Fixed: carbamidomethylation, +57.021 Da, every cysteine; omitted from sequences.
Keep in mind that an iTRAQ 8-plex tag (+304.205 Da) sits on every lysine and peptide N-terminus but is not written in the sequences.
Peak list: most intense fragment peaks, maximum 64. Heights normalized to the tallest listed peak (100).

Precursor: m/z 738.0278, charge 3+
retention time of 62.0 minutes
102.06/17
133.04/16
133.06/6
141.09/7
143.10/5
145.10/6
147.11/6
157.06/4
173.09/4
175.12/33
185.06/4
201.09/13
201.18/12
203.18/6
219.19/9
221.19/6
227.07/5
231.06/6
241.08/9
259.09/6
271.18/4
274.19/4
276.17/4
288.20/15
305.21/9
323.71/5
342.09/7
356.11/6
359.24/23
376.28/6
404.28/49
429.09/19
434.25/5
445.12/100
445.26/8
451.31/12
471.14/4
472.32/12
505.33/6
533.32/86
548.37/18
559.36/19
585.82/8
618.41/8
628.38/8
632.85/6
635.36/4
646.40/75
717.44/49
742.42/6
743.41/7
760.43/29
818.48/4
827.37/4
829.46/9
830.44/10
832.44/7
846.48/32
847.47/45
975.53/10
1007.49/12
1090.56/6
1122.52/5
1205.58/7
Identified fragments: imm. E (102.06), imm. C(cam) (133.04), internal AE-CO (173.09), y1 (175.12), internal AE (201.09), internal DD (231.06), internal EE-H2O (241.08), internal EE (259.09), y2-NH3 (271.18), y2 (288.20), tag ion (305.21), y3 (359.24), a1 (376.28), b1 (404.28), y4 (472.32), a2 (505.33), b2 (533.32), y5 (559.36), a3 (618.41), b3 (646.40), b4 (717.44), y7-H2O (742.42), y7-NH3 (743.41), y7 (760.43), a5 (818.48), y8-H2O (829.46), y8-NH3 (830.44), b5 (846.48), y8 (847.47), b6 (975.53), y9 (1007.49), b7 (1090.56), y10 (1122.52), b8 (1205.58)
Suggested sequence: VELAEEDDCSNSSLALR
Estimated confidence: 99%
Mods: only the fixed ones
Chemical formula: C83[13C]7H150N25[15N]O36S
Calculated monoisotopic mass: 2211.0632 Da
Error: -0.7 ppm
Observed mass: 2211.062 Da

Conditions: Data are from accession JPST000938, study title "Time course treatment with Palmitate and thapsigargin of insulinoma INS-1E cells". Species sampled: Rattus rattus. enzyme=trypsin. How were the spectra acquired? On LTQ Orbitrap Velos, using HCD.